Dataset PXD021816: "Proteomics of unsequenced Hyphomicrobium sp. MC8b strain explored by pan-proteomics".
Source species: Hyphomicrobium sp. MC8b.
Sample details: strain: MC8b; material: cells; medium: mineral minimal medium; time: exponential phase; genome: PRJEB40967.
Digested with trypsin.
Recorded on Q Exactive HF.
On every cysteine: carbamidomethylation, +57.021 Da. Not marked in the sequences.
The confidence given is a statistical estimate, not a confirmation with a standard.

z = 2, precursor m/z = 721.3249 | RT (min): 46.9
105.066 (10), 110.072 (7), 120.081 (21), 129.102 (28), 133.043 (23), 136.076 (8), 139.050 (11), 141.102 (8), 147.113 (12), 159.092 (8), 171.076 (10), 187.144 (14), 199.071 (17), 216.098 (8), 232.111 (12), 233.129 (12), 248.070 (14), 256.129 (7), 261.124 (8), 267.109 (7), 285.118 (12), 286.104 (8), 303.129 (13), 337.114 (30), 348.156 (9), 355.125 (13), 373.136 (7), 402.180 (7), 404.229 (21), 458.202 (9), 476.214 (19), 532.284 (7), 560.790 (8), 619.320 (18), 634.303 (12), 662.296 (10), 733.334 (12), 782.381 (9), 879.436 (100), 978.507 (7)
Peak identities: [(147.113, "y1 +K"), (404.229, "y3 +WA"), (532.284, "y4 +Q"), (619.320, "y5 +S"), (782.381, "y6 +Y"), (879.436, "y7 +P"), (978.507, "y8 +V"), (129.102, "y1-H2O"), (199.071, "b2-H2O"), (286.104, "b3-H2O"), (348.156, "internal PYS"), (402.180, "internal SQW"), (476.214, "internal PYSQ"), (662.296, "internal PYSQW"), (733.334, "internal PYSQWA"), (133.043, "C(cam) immonium"), (136.076, "Y immonium"), (159.092, "W immonium")]
Shortlist: {"ESSCVPYSQWAK": "almost certain, 99%"}
Molecular formula: C63H92N16O21S
Error: +0.6 ppm
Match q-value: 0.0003
Neutral mass: 1440.635 Da
Residues the ladder does not order: E1-C4, W10-A11